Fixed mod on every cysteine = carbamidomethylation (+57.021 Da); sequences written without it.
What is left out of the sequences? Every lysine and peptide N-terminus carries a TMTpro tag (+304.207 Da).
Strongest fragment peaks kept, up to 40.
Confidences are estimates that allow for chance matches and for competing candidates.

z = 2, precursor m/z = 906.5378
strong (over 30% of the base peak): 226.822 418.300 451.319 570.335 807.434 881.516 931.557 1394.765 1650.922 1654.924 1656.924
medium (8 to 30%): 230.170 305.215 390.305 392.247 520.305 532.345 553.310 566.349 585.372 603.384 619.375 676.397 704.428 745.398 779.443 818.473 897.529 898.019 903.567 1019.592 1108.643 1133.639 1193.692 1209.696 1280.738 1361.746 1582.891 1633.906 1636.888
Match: INATGGLPTIPINAR [very strong, 99%]
Modifications: only the fixed ones | Chemical formula: C74[13C]7H139N21[15N]2O23 | Theoretical neutral mass: 1811.0590 Da | Matched intensity: 39% | Residues the ladder does not order: P8-I10, P11-R15
Peak annotations: 570.335 y5; 881.516 y8; 1108.643 y11; 1209.696 y12; 1280.738 y13; 1394.765 y14; 418.300 b1; 532.345 b2; 603.384 b3; 704.428 b4; 818.473 b6; 931.557 b7; 553.310 y5-NH3; 585.372 b3-H2O; 390.305 a1; 897.529 precursor-H2O 2+; 898.019 precursor-NH3 2+; 305.215 whole tag

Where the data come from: Proteins were digested with trypsin. MS/MS acquired on Orbitrap Fusion Lumos.